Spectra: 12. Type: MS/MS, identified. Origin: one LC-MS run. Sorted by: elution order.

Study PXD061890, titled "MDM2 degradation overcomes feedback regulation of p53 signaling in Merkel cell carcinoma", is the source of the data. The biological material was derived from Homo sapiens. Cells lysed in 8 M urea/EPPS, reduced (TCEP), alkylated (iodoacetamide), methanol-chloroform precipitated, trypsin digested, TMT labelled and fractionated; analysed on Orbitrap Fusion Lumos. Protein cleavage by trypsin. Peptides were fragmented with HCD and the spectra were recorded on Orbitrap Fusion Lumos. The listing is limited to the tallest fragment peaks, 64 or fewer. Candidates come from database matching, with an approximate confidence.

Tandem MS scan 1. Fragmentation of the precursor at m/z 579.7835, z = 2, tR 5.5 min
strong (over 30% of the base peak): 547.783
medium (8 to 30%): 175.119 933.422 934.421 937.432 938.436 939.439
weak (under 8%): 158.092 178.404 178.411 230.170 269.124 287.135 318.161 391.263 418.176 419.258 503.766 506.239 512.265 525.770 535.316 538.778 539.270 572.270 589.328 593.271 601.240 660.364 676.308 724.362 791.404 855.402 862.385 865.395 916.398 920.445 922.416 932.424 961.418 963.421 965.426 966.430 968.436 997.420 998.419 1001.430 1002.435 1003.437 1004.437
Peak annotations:
175.12	y1
506.24	y4
593.27	y5
419.26	b1
724.36	b4
855.40	b5
158.09	y1-17
287.14	y2-17
418.18	y3-17
676.31	y6-64
589.33	b3-64
660.36	b4-64
791.40	b5-64
920.45	b6-64
966.43	b6-18
391.26	a1
547.78	parent-64^2+
Plausible peptides:
* [TMTpro]-NM[Oxidation]SAMER (90%)
Precursor neutral mass: 1157.552 Da
Residues whose order the peaks leave open: none

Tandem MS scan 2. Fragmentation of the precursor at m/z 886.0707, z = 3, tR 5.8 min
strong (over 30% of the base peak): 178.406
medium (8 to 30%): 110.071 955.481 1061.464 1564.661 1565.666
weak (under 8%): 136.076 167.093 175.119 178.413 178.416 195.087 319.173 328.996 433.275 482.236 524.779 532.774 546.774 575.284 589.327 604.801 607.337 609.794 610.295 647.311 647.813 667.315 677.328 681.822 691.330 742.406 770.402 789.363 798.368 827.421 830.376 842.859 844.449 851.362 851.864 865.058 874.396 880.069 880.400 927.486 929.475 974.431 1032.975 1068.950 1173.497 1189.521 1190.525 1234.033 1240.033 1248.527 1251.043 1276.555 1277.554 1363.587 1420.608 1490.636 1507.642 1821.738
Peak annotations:
175.12	y1
319.17	y3
482.24	y4
610.30	y5
667.32	y6
830.38	y7
974.43	y9
1061.46	y10
1189.52	y11
1276.56	y12
1363.59	y13
1420.61	y14
1507.64	y15
1564.66	y16
851.36	y17^2+
1068.95	y21^2+
433.28	b1
607.34	b3
770.40	b4
827.42	b5
955.48	b6
546.77	b7^2+
575.28	b8^2+
647.31	b10^2+
798.37	b13^2+
842.86	y17-17^2+
589.33	b3-18
609.79	b9-18^2+
681.82	b11-18^2+
789.36	b13-18^2+
742.41	a4
927.49	a6
880.07	parent-18^3+
880.40	parent-17^3+
167.09	internal HG-28
195.09	internal HG
110.07	H immonium
136.08	Y immonium
647.81	b10^2+ isotope
851.86	y17^2+ isotope
1190.53	y11 isotope
1277.55	y12 isotope
1565.67	y16 isotope
Plausible peptides:
* [TMTpro]-QSSYGQHGSGSSQSSGYGQYGSR (99%)
Precursor neutral mass: 2655.190 Da
Residues whose order the peaks leave open: S15-G16, G21-S22

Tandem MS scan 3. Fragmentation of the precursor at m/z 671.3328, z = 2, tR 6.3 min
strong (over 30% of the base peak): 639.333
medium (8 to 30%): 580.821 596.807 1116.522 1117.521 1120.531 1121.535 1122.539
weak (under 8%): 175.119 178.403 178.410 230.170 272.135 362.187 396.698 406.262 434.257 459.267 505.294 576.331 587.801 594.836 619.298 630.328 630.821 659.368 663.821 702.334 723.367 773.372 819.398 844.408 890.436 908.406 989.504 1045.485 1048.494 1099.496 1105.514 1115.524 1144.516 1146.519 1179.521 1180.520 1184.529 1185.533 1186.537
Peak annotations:
175.12	y1
459.27	y4
619.30	y5
908.41	y8
434.26	b1
505.29	b2
576.33	b3
723.37	b4
272.14	y2-17
702.33	y6-64
773.37	y7-64
844.41	y8-64
659.37	b4-64
819.40	b5-64
890.44	b6-64
989.50	b7-64
406.26	a1
639.33	parent-64^2+
Plausible peptides:
* [TMTpro]-EAAM[Oxidation]C[Carbamidomethyl]AVNR (90%)
Precursor neutral mass: 1340.651 Da
Residues whose order the peaks leave open: A6-N8

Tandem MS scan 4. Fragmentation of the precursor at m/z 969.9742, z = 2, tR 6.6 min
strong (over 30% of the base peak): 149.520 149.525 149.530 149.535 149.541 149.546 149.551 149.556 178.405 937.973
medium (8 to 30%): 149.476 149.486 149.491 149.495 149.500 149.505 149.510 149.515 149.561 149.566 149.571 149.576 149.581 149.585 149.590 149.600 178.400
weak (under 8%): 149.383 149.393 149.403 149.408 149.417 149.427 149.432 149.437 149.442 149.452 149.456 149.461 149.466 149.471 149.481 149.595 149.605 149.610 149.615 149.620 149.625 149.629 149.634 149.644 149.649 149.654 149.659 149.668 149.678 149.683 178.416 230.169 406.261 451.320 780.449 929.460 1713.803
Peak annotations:
451.32	y1
780.45	y4
406.26	b1
937.97	parent-64^2+
Plausible peptides:
* [TMTpro]-TC[Carbamidomethyl]M[Oxidation]SEETSNQK[TMTpro] (90%)
Precursor neutral mass: 1937.934 Da
Residues whose order the peaks leave open: C2-T7, S8-Q10

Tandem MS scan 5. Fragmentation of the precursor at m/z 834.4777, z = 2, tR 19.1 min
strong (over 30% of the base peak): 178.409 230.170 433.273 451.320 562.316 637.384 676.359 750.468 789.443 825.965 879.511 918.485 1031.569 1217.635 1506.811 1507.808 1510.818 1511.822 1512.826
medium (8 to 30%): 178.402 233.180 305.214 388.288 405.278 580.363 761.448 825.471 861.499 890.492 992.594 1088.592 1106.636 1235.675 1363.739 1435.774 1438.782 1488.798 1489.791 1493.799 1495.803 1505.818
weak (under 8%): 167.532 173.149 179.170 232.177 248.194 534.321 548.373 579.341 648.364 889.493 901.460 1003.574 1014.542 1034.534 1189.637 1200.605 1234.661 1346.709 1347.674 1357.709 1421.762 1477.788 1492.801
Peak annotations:
451.32	y1
580.36	y2
637.38	y3
750.47	y4
879.51	y5
992.59	y6
1106.64	y7
1235.68	y8
433.27	b1
562.32	b2
676.36	b3
789.44	b4
918.49	b5
1031.57	b6
1088.59	b7
1217.64	b8
861.50	y5-18
901.46	b5-17
1014.54	b6-17
1200.61	b8-17
405.28	a1
534.32	a2
648.36	a3
761.45	a4
890.49	a5
1003.57	a6
1189.64	a8
825.47	parent-18^2+
825.97	parent-17^2+
305.21	cleaved tag
Plausible peptides:
* [TMTpro]-QENIELGEK[TMTpro] (99%)
Precursor neutral mass: 1666.941 Da
Residues whose order the peaks leave open: none

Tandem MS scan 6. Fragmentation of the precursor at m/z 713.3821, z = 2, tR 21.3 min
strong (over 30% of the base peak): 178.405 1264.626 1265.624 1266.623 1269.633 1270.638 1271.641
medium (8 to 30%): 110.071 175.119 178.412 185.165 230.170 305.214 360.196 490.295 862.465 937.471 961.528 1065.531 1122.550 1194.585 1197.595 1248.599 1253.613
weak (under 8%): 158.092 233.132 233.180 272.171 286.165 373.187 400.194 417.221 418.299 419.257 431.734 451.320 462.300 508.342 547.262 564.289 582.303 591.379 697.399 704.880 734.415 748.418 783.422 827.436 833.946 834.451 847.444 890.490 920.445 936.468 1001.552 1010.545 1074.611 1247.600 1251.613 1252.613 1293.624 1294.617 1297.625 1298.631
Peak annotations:
175.12	y1
360.20	y3
417.22	y4
564.29	y5
936.47	y8
419.26	b2
490.30	b3
734.42	b5
158.09	y1-17
400.19	y4-17
547.26	y5-17
462.30	a3
305.21	cleaved tag
Plausible peptides:
* [TMTpro]-GGAPFQFGGQR (90%)
Precursor neutral mass: 1424.750 Da
Residues whose order the peaks leave open: G1-G2, P4-F5, G9-Q10

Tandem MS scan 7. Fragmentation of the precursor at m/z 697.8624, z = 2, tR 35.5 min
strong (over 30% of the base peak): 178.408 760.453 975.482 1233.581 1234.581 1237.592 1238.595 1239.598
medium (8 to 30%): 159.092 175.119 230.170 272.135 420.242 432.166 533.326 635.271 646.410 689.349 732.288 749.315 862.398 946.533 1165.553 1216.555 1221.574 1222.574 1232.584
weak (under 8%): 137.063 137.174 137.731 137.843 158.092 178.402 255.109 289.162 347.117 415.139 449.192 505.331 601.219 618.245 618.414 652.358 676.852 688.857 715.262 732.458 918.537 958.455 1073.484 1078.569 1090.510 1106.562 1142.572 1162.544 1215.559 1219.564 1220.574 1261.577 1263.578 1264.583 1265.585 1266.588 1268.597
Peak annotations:
175.12	y1
289.16	y2
449.19	y3
635.27	y4
749.32	y5
862.40	y6
975.48	y7
420.24	b1
533.33	b2
646.41	b3
760.45	b4
946.53	b5
1106.56	b6
158.09	y1-17
272.14	y2-17
432.17	y3-17
618.25	y4-17
732.29	y5-17
958.46	y7-17
505.33	a2
618.41	a3
732.46	a4
918.54	a5
1078.57	a6
688.86	parent-18^2+
689.35	parent-17^2+
159.09	W immonium
Plausible peptides:
* [TMTpro]-DLLNWC[Carbamidomethyl]NR (99%)
Precursor neutral mass: 1393.710 Da
Residues whose order the peaks leave open: none

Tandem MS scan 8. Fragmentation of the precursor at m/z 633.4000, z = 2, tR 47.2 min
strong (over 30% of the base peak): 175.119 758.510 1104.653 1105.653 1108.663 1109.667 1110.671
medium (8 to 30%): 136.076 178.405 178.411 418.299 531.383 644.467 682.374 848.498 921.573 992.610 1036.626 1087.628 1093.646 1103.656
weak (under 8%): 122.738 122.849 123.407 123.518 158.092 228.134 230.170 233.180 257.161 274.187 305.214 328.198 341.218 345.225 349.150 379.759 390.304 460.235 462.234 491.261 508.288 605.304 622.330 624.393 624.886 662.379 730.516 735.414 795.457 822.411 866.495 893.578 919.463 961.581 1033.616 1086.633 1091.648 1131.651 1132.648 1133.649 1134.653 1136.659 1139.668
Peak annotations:
175.12	y1
274.19	y2
345.23	y3
508.29	y4
622.33	y5
735.41	y6
848.50	y7
418.30	b1
531.38	b2
644.47	b3
758.51	b4
921.57	b5
992.61	b6
158.09	y1-17
257.16	y2-17
328.20	y3-17
491.26	y4-17
605.30	y5-17
390.30	a1
730.52	a4
893.58	a5
624.39	parent-18^2+
624.89	parent-17^2+
341.22	internal LLN
349.15	internal NYA
462.23	internal LNYA
136.08	Y immonium
305.21	cleaved tag
Plausible peptides:
* [TMTpro]-LLLNYAVR (99%)
Precursor neutral mass: 1264.785 Da
Residues whose order the peaks leave open: none

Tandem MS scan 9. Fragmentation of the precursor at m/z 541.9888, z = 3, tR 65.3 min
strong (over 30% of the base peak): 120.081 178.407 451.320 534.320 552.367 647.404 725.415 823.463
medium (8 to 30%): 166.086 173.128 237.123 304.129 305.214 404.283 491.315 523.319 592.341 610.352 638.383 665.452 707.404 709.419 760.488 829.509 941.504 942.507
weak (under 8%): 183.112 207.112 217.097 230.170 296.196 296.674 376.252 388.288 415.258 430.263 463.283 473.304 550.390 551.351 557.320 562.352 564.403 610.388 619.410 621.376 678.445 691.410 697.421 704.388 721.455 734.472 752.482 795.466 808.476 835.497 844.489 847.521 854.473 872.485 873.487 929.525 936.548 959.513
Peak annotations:
451.32	y1
552.37	y2
665.45	y3
752.48	y4
404.28	b1
491.32	b2
638.38	b3
725.42	b4
872.49	b5
959.51	b6
734.47	y4-18
473.30	b2-18
707.40	b4-18
854.47	b5-18
941.50	b6-18
610.39	a3
697.42	a4
844.49	a5
120.08	F immonium
305.21	cleaved tag
873.49	b5 isotope
Plausible peptides:
* [TMTpro]-VSFSFSLTK[TMTpro] (90%)
Precursor neutral mass: 1622.945 Da
Residues whose order the peaks leave open: none

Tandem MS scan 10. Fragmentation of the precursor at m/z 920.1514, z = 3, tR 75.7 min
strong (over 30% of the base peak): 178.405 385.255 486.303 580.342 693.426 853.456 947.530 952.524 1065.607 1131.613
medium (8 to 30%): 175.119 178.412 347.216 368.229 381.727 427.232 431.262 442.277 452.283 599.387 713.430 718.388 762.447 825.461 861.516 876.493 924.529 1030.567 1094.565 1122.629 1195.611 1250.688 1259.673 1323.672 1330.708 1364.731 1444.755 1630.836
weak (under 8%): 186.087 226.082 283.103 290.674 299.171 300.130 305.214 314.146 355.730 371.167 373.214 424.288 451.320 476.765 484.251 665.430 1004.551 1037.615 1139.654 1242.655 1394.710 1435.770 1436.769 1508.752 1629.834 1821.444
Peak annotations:
175.12	y1
385.26	y3
486.30	y4
599.39	y5
713.43	y6
876.49	y7
947.53	y8
1094.57	y9
1195.61	y10
1323.67	y11
1394.71	y12
1508.75	y13
452.28	b1
580.34	b2
693.43	b3
853.46	b4
952.52	b5
1065.61	b6
1122.63	b7
1250.69	b8
1364.73	b9
1435.77	b10
368.23	y3-17
1030.57	y9-64
1131.61	y10-64
1259.67	y11-64
1330.71	y12-64
1444.76	y13-64
1629.83	y15-64
424.29	a1
665.43	a3
825.46	a4
924.53	a5
1037.62	a6
186.09	internal GQ
299.17	internal LGQ
300.13	internal GQN
314.15	internal QNA
371.17	internal GQNA
305.21	cleaved tag
1436.77	b10 isotope
1630.84	y15-64 isotope
Plausible peptides:
* [TMTpro]-FQLC[Carbamidomethyl]VLGQNAQTM[Oxidation]AYNITPLR (99%)
Precursor neutral mass: 2757.432 Da
Residues whose order the peaks leave open: P19-L20

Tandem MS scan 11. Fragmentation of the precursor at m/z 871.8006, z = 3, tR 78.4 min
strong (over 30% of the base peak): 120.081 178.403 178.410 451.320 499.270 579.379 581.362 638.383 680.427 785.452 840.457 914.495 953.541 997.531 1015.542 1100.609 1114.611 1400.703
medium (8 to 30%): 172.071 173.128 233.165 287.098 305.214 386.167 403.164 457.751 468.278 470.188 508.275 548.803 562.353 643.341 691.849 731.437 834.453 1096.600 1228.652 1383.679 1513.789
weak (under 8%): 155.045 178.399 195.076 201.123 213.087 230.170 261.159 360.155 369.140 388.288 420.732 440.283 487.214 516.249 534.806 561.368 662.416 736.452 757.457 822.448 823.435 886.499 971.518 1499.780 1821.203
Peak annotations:
451.32	y1
579.38	y2
680.43	y3
840.46	y4
420.73	y4^2+
953.54	y5
1100.61	y6
1499.78	y10
468.28	b1
581.36	b2
638.38	b3
785.45	b4
914.50	b5
1015.54	b6
1114.61	b7
1228.65	b8
1400.70	b10
1513.79	b11
561.37	y2-18
562.35	y2-17
662.42	y3-18
822.45	y4-18
823.44	y4-17
997.53	b6-18
1096.60	b7-18
1383.68	b10-17
440.28	a1
757.46	a4
886.50	a5
172.07	internal NG
173.13	internal TV-28
201.12	internal TV
233.17	internal IF-28
261.16	internal IF
287.10	internal NGD
386.17	internal VNGD
120.08	F immonium
305.21	cleaved tag
Plausible peptides:
* [TMTpro]-YIGFETVNGDIFIC[Carbamidomethyl]TQK[TMTpro] (99%)
Precursor neutral mass: 2612.380 Da
Residues whose order the peaks leave open: G9-D10

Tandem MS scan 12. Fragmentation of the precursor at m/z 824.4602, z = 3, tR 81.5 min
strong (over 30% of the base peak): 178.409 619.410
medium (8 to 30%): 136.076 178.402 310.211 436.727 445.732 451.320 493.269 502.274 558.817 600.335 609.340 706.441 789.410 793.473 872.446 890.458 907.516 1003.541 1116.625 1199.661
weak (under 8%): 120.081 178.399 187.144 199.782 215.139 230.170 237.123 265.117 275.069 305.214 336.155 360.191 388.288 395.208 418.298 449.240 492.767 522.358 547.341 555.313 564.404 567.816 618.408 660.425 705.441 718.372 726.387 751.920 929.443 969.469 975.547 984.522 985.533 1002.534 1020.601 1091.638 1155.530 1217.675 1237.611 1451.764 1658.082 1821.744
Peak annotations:
451.32	y1
522.36	y2
619.41	y3
310.21	y3^2+
706.44	y4
793.47	y5
907.52	y6
1020.60	y7
1091.64	y8
555.31	b2
718.37	b3
789.41	b4
890.46	b5
1003.54	b6
1116.63	b7
1217.68	b8
1451.76	b10
872.45	b5-18
985.53	b6-18
1199.66	b8-18
975.55	a6
187.14	internal TL-28
215.14	internal TL
237.12	internal TY-28
265.12	internal TY
336.16	internal YAT
449.24	internal YATL
136.08	Y immonium
305.21	cleaved tag
Plausible peptides:
* [TMTpro]-YSYATLITYAINSSPAK[TMTpro] (99%)
Precursor neutral mass: 2470.359 Da
Residues whose order the peaks leave open: Y1-S2